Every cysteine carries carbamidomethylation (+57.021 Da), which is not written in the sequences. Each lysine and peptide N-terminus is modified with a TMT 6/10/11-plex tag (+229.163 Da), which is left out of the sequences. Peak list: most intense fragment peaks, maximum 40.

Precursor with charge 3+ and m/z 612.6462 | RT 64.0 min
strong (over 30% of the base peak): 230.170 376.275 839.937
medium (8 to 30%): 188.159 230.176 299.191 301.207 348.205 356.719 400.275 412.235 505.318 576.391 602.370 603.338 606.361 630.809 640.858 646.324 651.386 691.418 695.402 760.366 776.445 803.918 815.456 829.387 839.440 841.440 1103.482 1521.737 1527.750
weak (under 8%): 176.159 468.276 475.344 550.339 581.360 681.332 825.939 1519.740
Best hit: TEGENCVNTPEK (confidence 0.90)
PTMs: only the fixed ones
Formula: C70[13C]8H128N18[15N]2O28S
Theoretical neutral mass: 1834.9137 Da
Precursor mass error: +1.7 ppm
Explained intensity: 32%
Cleavages seen: 5 of 11
Measured neutral mass: 1834.917 Da
Residues whose order the peaks leave open: T1-E4, C6-T9
Interpreted peaks:
376.275: y(1)+
505.318: y(2)+
602.370: y(3)+
646.324: b(4)+
760.366: b(5)+
230.170: tag ion

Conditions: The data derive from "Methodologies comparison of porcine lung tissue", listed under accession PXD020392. The sample under study is from Sus scrofa domesticus. The protease here was trypsin. Instrument used: Orbitrap Fusion Lumos. Fragmentation used: HCD.